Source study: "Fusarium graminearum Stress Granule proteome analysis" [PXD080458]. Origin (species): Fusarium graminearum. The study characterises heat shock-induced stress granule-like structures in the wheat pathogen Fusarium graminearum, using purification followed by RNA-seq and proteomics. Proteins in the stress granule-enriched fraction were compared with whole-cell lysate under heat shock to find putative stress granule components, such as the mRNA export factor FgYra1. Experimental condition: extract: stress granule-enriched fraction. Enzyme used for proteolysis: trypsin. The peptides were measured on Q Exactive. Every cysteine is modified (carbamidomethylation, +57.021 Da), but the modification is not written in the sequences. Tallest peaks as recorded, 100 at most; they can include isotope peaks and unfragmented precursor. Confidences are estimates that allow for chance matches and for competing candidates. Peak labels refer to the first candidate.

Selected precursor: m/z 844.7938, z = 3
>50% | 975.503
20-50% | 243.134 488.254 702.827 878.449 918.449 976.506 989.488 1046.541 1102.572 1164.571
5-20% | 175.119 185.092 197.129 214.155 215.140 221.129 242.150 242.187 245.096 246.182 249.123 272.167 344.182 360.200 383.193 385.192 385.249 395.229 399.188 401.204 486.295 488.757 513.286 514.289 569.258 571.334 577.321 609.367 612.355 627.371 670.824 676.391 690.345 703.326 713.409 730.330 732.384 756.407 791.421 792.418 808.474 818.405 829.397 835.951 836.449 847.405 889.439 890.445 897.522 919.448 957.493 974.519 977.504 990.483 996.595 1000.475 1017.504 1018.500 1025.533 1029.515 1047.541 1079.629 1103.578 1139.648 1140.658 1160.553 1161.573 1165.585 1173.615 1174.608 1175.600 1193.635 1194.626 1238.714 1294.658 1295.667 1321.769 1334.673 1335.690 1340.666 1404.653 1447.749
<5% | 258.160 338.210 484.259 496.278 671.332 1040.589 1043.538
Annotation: 246.18: y2 +VK, 577.32: y5 +TTE, 676.39: y6 +V, 791.42: y7 +N[Deamidated], 878.45: y8 +S, 975.50: y9 +P, 488.25: y9++, 1046.54: y10 +A, 1294.66: y12 +TF, 243.13: b2 +IE, 344.18: b3 +T, 401.20: b4 +G, 514.29: b5 +I, 627.37: b6 +I, 1040.59: b10, 1139.65: b11 +V, 1238.71: b12 +V, 1193.64: b23++, 957.49: y9-H2O, 1029.52: y10-NH3, 383.19: b4-H2O, 496.28: b5-H2O, 609.37: b6-H2O, 1321.77: b13-H2O, 215.14: a2, 486.30: a5, 185.09: int PS, 221.13: int TF-CO, 242.19: int IK, 249.12: int TF, 385.19: int PGMV, 399.19: int PSN[Deamidated]V, 484.26: int PGMVV, 488.76: y9++ M+1, 792.42: y7 M+1, 976.51: y9 M+1, 977.50: y9 M+2, 1047.54: y10 M+1, 1140.66: b11 M+1, 1295.67: y12 M+1
Match: IETGIIKPGMVVTFAPSN[Deamidated]VTTEVK (99%)
Precursor error: +1.5 ppm; Intensity explained: 46%; Bonds covered: 16 of 23; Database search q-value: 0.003; Stretches of unproven order: I1-E2, K7-M10, T13-F14, T20-E22